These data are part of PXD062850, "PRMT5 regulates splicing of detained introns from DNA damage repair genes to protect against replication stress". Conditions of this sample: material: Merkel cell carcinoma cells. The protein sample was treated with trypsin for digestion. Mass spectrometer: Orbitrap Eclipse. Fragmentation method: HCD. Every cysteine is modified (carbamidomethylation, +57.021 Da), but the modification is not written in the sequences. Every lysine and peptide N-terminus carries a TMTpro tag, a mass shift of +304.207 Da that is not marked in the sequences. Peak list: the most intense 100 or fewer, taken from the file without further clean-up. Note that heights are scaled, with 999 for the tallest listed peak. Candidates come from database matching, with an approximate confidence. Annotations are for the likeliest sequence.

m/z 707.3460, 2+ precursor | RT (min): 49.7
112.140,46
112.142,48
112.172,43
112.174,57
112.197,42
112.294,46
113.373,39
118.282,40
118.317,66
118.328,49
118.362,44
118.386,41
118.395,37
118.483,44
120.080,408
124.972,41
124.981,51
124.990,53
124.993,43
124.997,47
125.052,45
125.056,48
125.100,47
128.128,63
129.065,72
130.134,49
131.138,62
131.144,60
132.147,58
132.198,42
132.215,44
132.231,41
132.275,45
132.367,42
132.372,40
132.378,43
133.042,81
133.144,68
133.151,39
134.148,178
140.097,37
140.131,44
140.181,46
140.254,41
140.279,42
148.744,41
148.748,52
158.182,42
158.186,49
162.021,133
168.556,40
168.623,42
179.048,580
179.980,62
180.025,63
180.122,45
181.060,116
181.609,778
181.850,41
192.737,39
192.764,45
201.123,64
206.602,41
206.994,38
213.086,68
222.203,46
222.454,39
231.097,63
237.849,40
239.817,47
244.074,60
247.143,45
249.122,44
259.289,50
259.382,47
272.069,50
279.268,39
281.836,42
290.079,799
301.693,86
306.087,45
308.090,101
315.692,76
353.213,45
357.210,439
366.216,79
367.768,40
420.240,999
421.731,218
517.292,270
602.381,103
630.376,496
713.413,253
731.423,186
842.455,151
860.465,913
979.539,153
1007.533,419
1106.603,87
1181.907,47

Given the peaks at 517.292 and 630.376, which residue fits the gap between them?
Observed difference: 113.084. Matching residue: leucine or isoleucine (L/I). Residue mass: 113.084.

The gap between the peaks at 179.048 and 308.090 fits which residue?
The gap equals 129.042 and corresponds to glutamate (E), which has a residue mass of 129.043.

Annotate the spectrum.
179.048 = y1; 308.090 = y2; 420.240 = b1; 517.292 = b2; 630.376 = b3; 731.423 = b4; 860.465 = b5; 1007.533 = b6; 1106.603 = b7; 290.079 = y2-H2O; 713.413 = b4-H2O; 842.455 = b5-H2O; 602.381 = a3; 979.539 = a6; 213.086 = int TE-H2O; 231.097 = int TE; 247.143 = int FV; 120.080 = imm F; 133.042 = imm C(cam); 128.128 = tag reporter; 130.134 = tag reporter; 131.138 = tag reporter; 131.144 = tag reporter; 132.147 = tag reporter; 133.144 = tag reporter; 133.151 = tag reporter; 134.148 = tag reporter

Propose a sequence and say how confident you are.
1. DPITEFVEC (99%)